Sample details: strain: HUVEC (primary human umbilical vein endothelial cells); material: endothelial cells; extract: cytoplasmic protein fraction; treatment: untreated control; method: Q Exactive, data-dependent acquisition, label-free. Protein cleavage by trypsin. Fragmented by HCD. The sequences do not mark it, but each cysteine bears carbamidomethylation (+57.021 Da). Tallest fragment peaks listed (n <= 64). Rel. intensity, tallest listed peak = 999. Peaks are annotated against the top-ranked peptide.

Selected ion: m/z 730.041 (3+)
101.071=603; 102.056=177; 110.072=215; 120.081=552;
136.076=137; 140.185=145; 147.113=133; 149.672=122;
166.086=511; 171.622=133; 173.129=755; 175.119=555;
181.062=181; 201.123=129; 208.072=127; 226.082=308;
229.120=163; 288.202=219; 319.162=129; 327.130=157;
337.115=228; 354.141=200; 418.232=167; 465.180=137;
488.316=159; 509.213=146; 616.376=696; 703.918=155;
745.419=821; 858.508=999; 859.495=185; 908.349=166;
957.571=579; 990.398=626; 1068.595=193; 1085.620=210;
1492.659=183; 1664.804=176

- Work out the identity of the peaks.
  101.071: immonium Q, 102.056: immonium E, 110.072: immonium H, 173.129: SI-CO internal, 175.119: y(1), 201.123: SI internal, 208.072: b(2)-H2O, 226.082: b(2), 288.202: y(2), 337.115: b(3)-NH3, 354.141: b(3), 465.180: b(4)-NH3, 488.316: y(4), 509.213: QDQH internal, 616.376: y(5), 745.419: y(6), 858.508: y(7), 957.571: y(8), 990.398: b(8), 1068.595: y(9)-NH3, 1085.620: y(9)

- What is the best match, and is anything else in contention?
  (pyro)-QNQQDQHQIQVLEQSILR
ID confidence: 0.99

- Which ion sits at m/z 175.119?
  It is y(1) at m/z 175.119: the last residue (R), charge 1+.

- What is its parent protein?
  Palmdelphin (PALMD, Q9NP74), residues 67 to 84.